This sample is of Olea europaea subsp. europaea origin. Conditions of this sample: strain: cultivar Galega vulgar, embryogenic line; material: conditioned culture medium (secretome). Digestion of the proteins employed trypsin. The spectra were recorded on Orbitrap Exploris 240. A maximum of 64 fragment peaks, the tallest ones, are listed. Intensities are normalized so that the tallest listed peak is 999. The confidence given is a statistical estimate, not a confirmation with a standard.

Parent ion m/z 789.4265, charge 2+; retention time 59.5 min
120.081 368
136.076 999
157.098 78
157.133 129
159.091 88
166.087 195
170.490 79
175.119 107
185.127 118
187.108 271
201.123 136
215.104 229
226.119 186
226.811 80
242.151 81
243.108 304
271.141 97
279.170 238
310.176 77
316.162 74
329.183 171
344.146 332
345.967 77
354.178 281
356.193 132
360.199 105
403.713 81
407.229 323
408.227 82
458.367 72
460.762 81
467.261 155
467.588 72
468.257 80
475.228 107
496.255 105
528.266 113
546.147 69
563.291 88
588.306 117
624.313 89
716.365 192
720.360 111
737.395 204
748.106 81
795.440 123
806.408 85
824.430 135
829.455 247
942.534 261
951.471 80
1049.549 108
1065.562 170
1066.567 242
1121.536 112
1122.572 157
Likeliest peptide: VGNPQQISLQYALF
Probability correct: 0.99
Mods: none | Calculated monoisotopic mass: 1576.8249 Da | Precursor mass error: +8.6 ppm | Matched intensity: 40% | Backbone bonds with an ion: 9 of 13 | Protein match: Glucan endo-1,3-beta-glucosidase, acidic-like (OLEA9_A066957, A0A8S0T8E1) | Precursor neutral mass: 1576.838 Da | Stretches of unproven order: V1-G2, P4-Q5, L9-Q10, Y11-A12
Fragment assignments: 120.081 immonium F; 136.076 immonium Y; 157.098 b2; 166.087 y1; 271.141 b3; 279.170 y2; 329.183 int(QIS); 354.178 int(PQQ); 467.261 int(PQQI); 468.257 a5; 496.255 b5; 624.313 b6; 720.360 b7-NH3; 737.395 b7; 806.408 b8-H2O; 824.430 b8; 1065.562 b10